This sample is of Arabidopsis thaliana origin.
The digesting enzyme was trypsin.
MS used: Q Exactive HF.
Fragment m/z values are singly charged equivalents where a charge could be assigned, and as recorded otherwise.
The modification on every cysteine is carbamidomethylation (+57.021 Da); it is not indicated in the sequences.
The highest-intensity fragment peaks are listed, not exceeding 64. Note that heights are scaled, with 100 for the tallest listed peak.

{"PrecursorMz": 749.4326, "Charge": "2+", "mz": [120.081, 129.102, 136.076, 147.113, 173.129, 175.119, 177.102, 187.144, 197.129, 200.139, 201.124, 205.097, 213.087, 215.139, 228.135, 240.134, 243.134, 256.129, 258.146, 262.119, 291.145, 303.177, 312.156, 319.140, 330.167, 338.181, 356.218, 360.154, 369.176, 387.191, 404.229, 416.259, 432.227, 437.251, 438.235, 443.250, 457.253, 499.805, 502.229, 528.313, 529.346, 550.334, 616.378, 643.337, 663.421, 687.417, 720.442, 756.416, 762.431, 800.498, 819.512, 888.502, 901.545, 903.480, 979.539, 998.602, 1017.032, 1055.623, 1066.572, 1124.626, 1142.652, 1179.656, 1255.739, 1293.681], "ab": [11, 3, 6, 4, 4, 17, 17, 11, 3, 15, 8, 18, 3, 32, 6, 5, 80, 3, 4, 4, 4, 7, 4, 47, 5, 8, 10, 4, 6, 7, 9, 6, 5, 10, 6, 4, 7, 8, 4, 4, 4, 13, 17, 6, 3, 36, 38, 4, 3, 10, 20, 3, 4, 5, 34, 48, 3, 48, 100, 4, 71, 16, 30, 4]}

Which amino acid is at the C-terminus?
Arginine, R.

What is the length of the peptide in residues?
14 residues in total.

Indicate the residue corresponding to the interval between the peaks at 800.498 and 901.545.
Spacing 101.047 -> threonine (T), residue mass 101.048.

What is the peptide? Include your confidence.
1) IEISGPTLASLIQR (0.99)

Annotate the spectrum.
173.129 -> internal-IS-CO, 175.119 -> y1, 201.124 -> internal-IS, 215.139 -> a2, 240.134 -> internal-ISG-H2O, 243.134 -> b2, 256.129 -> internal-GPT, 258.146 -> internal-ISG, 303.177 -> y2, 312.156 -> internal-EIS-H2O, 330.167 -> internal-EIS, 356.218 -> b3, 416.259 -> y3, 443.250 -> b4, 499.805 -> y9²⁺, 528.313 -> y10²⁺, 529.346 -> y4, 616.378 -> y5, 687.417 -> y6, 800.498 -> y7, 901.545 -> y8, 998.602 -> y9, 1055.623 -> y10, 1142.652 -> y11, 1255.739 -> y12

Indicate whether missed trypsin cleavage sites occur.
None present.

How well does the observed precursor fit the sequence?
m/z calculated: 749.4354. Resulting error: -3.7 ppm.

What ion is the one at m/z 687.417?
The ion at m/z 687.417 is y6, corresponding to the last 6 residues (ASLIQR), charge 1+.

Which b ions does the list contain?
b2, b3 and b4.